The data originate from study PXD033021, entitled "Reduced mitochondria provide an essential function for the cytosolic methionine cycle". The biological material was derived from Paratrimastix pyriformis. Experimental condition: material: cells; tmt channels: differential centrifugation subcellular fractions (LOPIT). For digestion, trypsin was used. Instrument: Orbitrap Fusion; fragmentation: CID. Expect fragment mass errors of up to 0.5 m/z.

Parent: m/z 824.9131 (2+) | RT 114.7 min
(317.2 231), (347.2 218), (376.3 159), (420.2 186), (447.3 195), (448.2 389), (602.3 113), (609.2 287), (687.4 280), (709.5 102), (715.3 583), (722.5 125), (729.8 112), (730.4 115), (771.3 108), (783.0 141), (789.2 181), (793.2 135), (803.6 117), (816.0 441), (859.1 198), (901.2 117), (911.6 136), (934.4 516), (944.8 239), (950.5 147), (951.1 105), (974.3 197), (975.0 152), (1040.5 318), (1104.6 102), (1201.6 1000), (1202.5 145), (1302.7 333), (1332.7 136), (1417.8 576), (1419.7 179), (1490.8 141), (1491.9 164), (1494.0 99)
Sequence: (tmt)-SMPGLPVEFDDGR (99%)
Monoisotopic mass: 1647.8129 Da; Precursor error: -0.8 ppm; Share of listed intensity explained: 65%; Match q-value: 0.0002; Precursor neutral mass: 1647.812 Da; Order not shown by the fragments: P6-V7, F9-D10, G12-R13
Annotation:
- 317.2: b1
- 347.2: y3
- 420.2: a2
- 448.2: b2
- 602.3: b4
- 609.2: y5
- 687.4: a5
- 715.3: b5
- 816.0: precursor-H2O++
- 911.6: b7
- 934.4: y8
- 1040.5: b8
- 1104.6: y10
- 1201.6: y11
- 1202.5: y11 isotope
- 1302.7: b10
- 1332.7: y12
- 1417.8: b11